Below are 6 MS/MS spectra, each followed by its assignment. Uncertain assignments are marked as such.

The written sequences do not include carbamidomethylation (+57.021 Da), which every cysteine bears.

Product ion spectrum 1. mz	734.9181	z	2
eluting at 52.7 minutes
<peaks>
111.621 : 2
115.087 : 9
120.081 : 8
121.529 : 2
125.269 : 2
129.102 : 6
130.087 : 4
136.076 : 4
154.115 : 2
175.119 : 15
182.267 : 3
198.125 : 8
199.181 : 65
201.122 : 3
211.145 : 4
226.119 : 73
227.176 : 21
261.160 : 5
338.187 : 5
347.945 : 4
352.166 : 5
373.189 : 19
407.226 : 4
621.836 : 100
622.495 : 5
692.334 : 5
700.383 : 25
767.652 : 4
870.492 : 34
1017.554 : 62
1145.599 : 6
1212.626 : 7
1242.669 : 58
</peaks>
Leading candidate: LIPQFGLFSKYR (0.99)
Modifications: none
Calculated mass: 1467.8238 Da
Mass error: -1.5 ppm
Residues whose order the peaks leave open: G6-L7, F8-K10
Ion assignments:
<peaks>
111.621 : 2 n/a
115.087 : 9 n/a
120.081 : 8 Imm-F
121.529 : 2 n/a
125.269 : 2 n/a
129.102 : 6 n/a
130.087 : 4 n/a
136.076 : 4 Imm-Y
154.115 : 2 n/a
175.119 : 15 y1
182.267 : 3 n/a
198.125 : 8 internal PQ-CO
199.181 : 65 a2
201.122 : 3 n/a
211.145 : 4 internal IP
226.119 : 73 internal PQ
227.176 : 21 b2
261.160 : 5 internal LF
338.187 : 5 y2
347.945 : 4 n/a
352.166 : 5 n/a
373.189 : 19 internal PQF
407.226 : 4 n/a
621.836 : 100 y10^2
622.495 : 5 n/a
692.334 : 5 n/a
700.383 : 25 y5
767.652 : 4 n/a
870.492 : 34 y7
1017.554 : 62 y8
1145.599 : 6 y9
1212.626 : 7 n/a
1242.669 : 58 y10
</peaks>

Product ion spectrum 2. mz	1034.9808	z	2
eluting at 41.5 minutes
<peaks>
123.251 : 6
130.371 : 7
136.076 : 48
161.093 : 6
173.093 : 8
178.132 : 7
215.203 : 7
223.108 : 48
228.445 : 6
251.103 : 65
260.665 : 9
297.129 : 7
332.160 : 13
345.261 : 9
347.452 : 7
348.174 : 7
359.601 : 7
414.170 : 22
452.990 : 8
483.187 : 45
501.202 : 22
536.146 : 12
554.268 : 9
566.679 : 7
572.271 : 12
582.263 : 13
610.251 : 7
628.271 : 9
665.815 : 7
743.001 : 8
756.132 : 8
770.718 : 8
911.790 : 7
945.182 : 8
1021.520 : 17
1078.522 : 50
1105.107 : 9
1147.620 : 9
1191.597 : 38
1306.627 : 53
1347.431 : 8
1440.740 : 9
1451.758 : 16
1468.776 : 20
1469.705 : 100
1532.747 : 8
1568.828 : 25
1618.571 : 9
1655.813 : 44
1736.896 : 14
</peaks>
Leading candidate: SYYSVYDLGNN[Deamidated]RVGFATAA (0.75) or SYYSVYDLGN[Deamidated]NRVGFATAA (0.25)
Positional isomers that this scan does not fully resolve.
Ion assignments, assuming the first:
<peaks>
123.251 : 6 n/a
130.371 : 7 n/a
136.076 : 48 Imm-Y
161.093 : 6 y2
173.093 : 8 internal AT
178.132 : 7 n/a
215.203 : 7 n/a
223.108 : 48 a2
228.445 : 6 n/a
251.103 : 65 b2
260.665 : 9 n/a
297.129 : 7 n/a
332.160 : 13 n/a
345.261 : 9 n/a
347.452 : 7 n/a
348.174 : 7 n/a
359.601 : 7 n/a
414.170 : 22 b3
452.990 : 8 n/a
483.187 : 45 b4-H2O
501.202 : 22 b4
536.146 : 12 n/a
554.268 : 9 n/a
566.679 : 7 n/a
572.271 : 12 n/a
582.263 : 13 b5-H2O
610.251 : 7 n/a
628.271 : 9 n/a
665.815 : 7 n/a
743.001 : 8 n/a
756.132 : 8 n/a
770.718 : 8 n/a
911.790 : 7 n/a
945.182 : 8 n/a
1021.520 : 17 y10
1078.522 : 50 y11
1105.107 : 9 n/a
1147.620 : 9 n/a
1191.597 : 38 y12
1306.627 : 53 y13
1347.431 : 8 n/a
1440.740 : 9 n/a
1451.758 : 16 n/a
1468.776 : 20 n/a
1469.705 : 100 y14
1532.747 : 8 n/a
1568.828 : 25 n/a
1618.571 : 9 n/a
1655.813 : 44 y16
1736.896 : 14 n/a
</peaks>

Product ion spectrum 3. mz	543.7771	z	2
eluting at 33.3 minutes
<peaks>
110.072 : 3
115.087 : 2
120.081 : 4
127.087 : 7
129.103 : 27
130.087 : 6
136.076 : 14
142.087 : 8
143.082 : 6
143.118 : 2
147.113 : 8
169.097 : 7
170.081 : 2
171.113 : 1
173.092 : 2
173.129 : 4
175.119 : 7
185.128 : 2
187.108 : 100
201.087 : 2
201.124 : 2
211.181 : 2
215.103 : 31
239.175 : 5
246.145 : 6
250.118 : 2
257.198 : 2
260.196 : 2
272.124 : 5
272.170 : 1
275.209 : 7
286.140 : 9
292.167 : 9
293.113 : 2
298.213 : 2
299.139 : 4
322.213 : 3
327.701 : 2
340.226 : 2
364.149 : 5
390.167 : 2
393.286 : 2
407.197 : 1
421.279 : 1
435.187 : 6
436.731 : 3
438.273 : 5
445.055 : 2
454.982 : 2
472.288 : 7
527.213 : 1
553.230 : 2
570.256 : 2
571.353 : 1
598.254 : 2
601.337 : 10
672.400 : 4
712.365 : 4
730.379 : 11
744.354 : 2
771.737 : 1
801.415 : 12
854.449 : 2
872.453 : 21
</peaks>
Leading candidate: DVAAEYYKK (0.99)
Modifications: none
Calculated mass: 1085.5393 Da
Mass error: +0.3 ppm
Residues whose order the peaks leave open: D1-V2
Ion assignments:
<peaks>
110.072 : 3 n/a
115.087 : 2 internal AA-CO
120.081 : 4 n/a
127.087 : 7 n/a
129.103 : 27 y1-H2O
130.087 : 6 y1-NH3
136.076 : 14 Imm-Y
142.087 : 8 n/a
143.082 : 6 internal AA
143.118 : 2 internal VA-CO
147.113 : 8 y1
169.097 : 7 n/a
170.081 : 2 n/a
171.113 : 1 internal VA
173.092 : 2 internal AE-CO
173.129 : 4 n/a
175.119 : 7 n/a
185.128 : 2 n/a
187.108 : 100 a2
201.087 : 2 internal AE
201.124 : 2 n/a
211.181 : 2 n/a
215.103 : 31 b2
239.175 : 5 n/a
246.145 : 6 n/a
250.118 : 2 n/a
257.198 : 2 y2-H2O
260.196 : 2 n/a
272.124 : 5 internal AAE
272.170 : 1 n/a
275.209 : 7 y2
286.140 : 9 b3
292.167 : 9 internal YK
293.113 : 2 internal EY
298.213 : 2 n/a
299.139 : 4 n/a
322.213 : 3 n/a
327.701 : 2 n/a
340.226 : 2 n/a
364.149 : 5 internal AEY
390.167 : 2 n/a
393.286 : 2 n/a
407.197 : 1 n/a
421.279 : 1 n/a
435.187 : 6 internal AAEY
436.731 : 3 y7^2
438.273 : 5 y3
445.055 : 2 n/a
454.982 : 2 n/a
472.288 : 7 n/a
527.213 : 1 internal AEYY
553.230 : 2 n/a
570.256 : 2 n/a
571.353 : 1 n/a
598.254 : 2 n/a
601.337 : 10 y4
672.400 : 4 n/a
712.365 : 4 y5-H2O
730.379 : 11 y5
744.354 : 2 n/a
771.737 : 1 n/a
801.415 : 12 y6
854.449 : 2 y7-H2O
872.453 : 21 y7
</peaks>

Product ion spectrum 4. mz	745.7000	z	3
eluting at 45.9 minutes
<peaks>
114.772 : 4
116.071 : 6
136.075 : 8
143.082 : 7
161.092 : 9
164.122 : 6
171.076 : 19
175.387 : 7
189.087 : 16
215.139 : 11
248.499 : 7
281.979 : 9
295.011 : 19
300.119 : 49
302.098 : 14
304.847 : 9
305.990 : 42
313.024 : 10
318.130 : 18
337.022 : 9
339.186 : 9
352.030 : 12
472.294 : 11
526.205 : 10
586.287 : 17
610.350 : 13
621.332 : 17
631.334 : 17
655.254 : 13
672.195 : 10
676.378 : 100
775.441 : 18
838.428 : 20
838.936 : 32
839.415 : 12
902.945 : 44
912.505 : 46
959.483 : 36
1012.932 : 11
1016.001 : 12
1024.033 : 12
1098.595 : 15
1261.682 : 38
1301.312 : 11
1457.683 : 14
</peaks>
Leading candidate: STELEDDAIYSVHVPAGLYR (0.90)
Modifications: none
Calculated mass: 2234.0855 Da
Mass error: -3.3 ppm
Residues whose order the peaks leave open: S1-T2, D6-I9, S11-V12, P15-R20
Ion assignments:
<peaks>
114.772 : 4 n/a
116.071 : 6 n/a
136.075 : 8 Imm-Y
143.082 : 7 n/a
161.092 : 9 a2
164.122 : 6 n/a
171.076 : 19 b2-H2O
175.387 : 7 n/a
189.087 : 16 b2
215.139 : 11 n/a
248.499 : 7 n/a
281.979 : 9 n/a
295.011 : 19 n/a
300.119 : 49 b3-H2O
302.098 : 14 internal DDA
304.847 : 9 n/a
305.990 : 42 n/a
313.024 : 10 n/a
318.130 : 18 b3
337.022 : 9 n/a
339.186 : 9 n/a
352.030 : 12 n/a
472.294 : 11 n/a
526.205 : 10 n/a
586.287 : 17 n/a
610.350 : 13 n/a
621.332 : 17 n/a
631.334 : 17 y11^2
655.254 : 13 n/a
672.195 : 10 n/a
676.378 : 100 y6
775.441 : 18 y7
838.428 : 20 y15^2
838.936 : 32 y15^2 isotope
839.415 : 12 n/a
902.945 : 44 y16^2
912.505 : 46 y8
959.483 : 36 y17^2
1012.932 : 11 n/a
1016.001 : 12 n/a
1024.033 : 12 n/a
1098.595 : 15 y10
1261.682 : 38 y11
1301.312 : 11 n/a
1457.683 : 14 n/a
</peaks>

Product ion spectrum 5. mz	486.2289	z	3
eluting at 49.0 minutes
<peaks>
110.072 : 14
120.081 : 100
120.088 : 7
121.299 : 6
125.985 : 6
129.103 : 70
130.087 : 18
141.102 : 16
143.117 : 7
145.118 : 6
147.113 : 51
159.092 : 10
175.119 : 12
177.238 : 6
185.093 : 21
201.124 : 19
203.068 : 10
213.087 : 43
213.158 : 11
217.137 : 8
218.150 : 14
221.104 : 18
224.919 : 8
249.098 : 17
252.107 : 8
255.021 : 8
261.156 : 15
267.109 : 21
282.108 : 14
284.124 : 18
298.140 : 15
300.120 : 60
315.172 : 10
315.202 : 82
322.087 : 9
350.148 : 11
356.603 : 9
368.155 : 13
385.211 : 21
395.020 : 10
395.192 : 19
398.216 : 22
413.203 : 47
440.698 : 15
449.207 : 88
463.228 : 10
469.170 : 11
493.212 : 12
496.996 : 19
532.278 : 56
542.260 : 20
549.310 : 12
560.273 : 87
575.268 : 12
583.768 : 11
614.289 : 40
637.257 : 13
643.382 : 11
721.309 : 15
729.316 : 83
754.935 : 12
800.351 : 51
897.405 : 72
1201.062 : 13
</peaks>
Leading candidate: PDSLFPADSEHNK (0.99)
Modifications: none
Calculated mass: 1455.6630 Da
Mass error: +1.3 ppm
Residues whose order the peaks leave open: P1-D2, S9-E10
Ion assignments:
<peaks>
110.072 : 14 Imm-H
120.081 : 100 Imm-F
120.088 : 7 n/a
121.299 : 6 n/a
125.985 : 6 n/a
129.103 : 70 y1-H2O
130.087 : 18 y1-NH3
141.102 : 16 n/a
143.117 : 7 n/a
145.118 : 6 n/a
147.113 : 51 y1
159.092 : 10 n/a
175.119 : 12 n/a
177.238 : 6 n/a
185.093 : 21 a2
201.124 : 19 internal SL
203.068 : 10 internal DS
213.087 : 43 b2
213.158 : 11 n/a
217.137 : 8 n/a
218.150 : 14 n/a
221.104 : 18 n/a
224.919 : 8 n/a
249.098 : 17 internal EH-H2O
252.107 : 8 internal HN
255.021 : 8 n/a
261.156 : 15 y2
267.109 : 21 internal EH
282.108 : 14 b3-H2O
284.124 : 18 internal PAD
298.140 : 15 n/a
300.120 : 60 b3
315.172 : 10 n/a
315.202 : 82 n/a
322.087 : 9 n/a
350.148 : 11 n/a
356.603 : 9 n/a
368.155 : 13 n/a
385.211 : 21 a4
395.020 : 10 n/a
395.192 : 19 b4-H2O
398.216 : 22 y3
413.203 : 47 b4
440.698 : 15 y8-NH3^2
449.207 : 88 y8^2
463.228 : 10 n/a
469.170 : 11 internal DSEH
493.212 : 12 n/a
496.996 : 19 n/a
532.278 : 56 a5
542.260 : 20 b5-H2O
549.310 : 12 n/a
560.273 : 87 b5
575.268 : 12 n/a
583.768 : 11 n/a
614.289 : 40 y5
637.257 : 13 internal PADSEH
643.382 : 11 n/a
721.309 : 15 n/a
729.316 : 83 y6
754.935 : 12 n/a
800.351 : 51 y7
897.405 : 72 y8
1201.062 : 13 n/a
</peaks>

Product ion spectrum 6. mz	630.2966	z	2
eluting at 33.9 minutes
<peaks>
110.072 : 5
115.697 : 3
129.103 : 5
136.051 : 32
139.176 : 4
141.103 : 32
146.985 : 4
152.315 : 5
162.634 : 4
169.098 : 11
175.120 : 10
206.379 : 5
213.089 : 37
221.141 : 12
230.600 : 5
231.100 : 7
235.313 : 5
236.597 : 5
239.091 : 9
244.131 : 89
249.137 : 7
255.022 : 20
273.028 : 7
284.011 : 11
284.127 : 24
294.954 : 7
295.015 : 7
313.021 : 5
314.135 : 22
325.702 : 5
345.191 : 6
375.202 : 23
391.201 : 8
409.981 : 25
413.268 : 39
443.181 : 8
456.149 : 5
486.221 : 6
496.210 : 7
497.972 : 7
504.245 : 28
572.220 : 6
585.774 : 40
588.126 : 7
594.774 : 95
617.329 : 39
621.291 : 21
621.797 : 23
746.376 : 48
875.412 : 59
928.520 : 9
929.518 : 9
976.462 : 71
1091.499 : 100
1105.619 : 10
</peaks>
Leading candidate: APDTEELEAER (0.99)
Modifications: none
Calculated mass: 1258.5677 Da
Mass error: +8.7 ppm
Residues whose order the peaks leave open: A9-E10
Ion assignments:
<peaks>
110.072 : 5 n/a
115.697 : 3 n/a
129.103 : 5 n/a
136.051 : 32 n/a
139.176 : 4 n/a
141.103 : 32 a2
146.985 : 4 n/a
152.315 : 5 n/a
162.634 : 4 n/a
169.098 : 11 b2
175.120 : 10 y1
206.379 : 5 n/a
213.089 : 37 internal PD
221.141 : 12 n/a
230.600 : 5 n/a
231.100 : 7 internal TE
235.313 : 5 n/a
236.597 : 5 n/a
239.091 : 9 n/a
244.131 : 89 n/a
249.137 : 7 n/a
255.022 : 20 n/a
273.028 : 7 n/a
284.011 : 11 n/a
284.127 : 24 b3
294.954 : 7 n/a
295.015 : 7 n/a
313.021 : 5 n/a
314.135 : 22 internal PDT
325.702 : 5 n/a
345.191 : 6 n/a
375.202 : 23 y3
391.201 : 8 n/a
409.981 : 25 n/a
413.268 : 39 n/a
443.181 : 8 internal PDTE
456.149 : 5 n/a
486.221 : 6 n/a
496.210 : 7 b5-H2O
497.972 : 7 n/a
504.245 : 28 y4
572.220 : 6 internal PDTEE
585.774 : 40 y10-H2O^2
588.126 : 7 n/a
594.774 : 95 y10^2
617.329 : 39 y5
621.291 : 21 parent-H2O^2
621.797 : 23 parent-H2O^2 isotope
746.376 : 48 y6
875.412 : 59 y7
928.520 : 9 n/a
929.518 : 9 n/a
976.462 : 71 y8
1091.499 : 100 y9
1105.619 : 10 n/a
</peaks>

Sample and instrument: This sample is of Homo sapiens origin. Ion dissociation was performed by HCD.